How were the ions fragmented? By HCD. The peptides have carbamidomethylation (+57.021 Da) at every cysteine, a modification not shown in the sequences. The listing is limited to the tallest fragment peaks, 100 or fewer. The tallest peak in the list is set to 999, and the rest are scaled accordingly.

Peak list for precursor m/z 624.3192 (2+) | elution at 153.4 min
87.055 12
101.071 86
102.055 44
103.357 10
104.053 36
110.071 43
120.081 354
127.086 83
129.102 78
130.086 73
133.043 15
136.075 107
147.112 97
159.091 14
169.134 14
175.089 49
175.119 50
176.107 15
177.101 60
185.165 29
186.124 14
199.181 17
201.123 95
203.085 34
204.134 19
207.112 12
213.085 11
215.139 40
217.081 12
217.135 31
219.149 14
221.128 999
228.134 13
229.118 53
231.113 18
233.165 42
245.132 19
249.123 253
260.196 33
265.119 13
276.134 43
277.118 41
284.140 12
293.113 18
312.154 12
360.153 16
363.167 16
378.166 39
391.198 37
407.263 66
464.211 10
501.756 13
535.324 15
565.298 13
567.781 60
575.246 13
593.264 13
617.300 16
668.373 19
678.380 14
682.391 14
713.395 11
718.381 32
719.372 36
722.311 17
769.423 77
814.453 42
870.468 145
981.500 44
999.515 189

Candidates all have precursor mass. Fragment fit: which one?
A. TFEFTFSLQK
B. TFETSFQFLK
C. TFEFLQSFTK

Best fit: B
In terms of matched b and y ions, the counts are 5 for A, 10 for B and 5 for C.

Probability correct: 99%
Explained peaks:
ion	m/z
imm. Q	101.071
imm. E	102.055
imm. F	120.081
y1-H2O	129.102
y1-NH3	130.086
y1	147.112
a2	221.128
b2-H2O	231.113
b2	249.123
y2	260.196
int FQ	276.134
int FE	277.118
b3-H2O	360.153
int SFQ	363.167
b3	378.166
y3	407.263
int TSFQ	464.211
y4	535.324
y5	682.391
y6	769.423
y7	870.468
y8-H2O	981.500
y8	999.515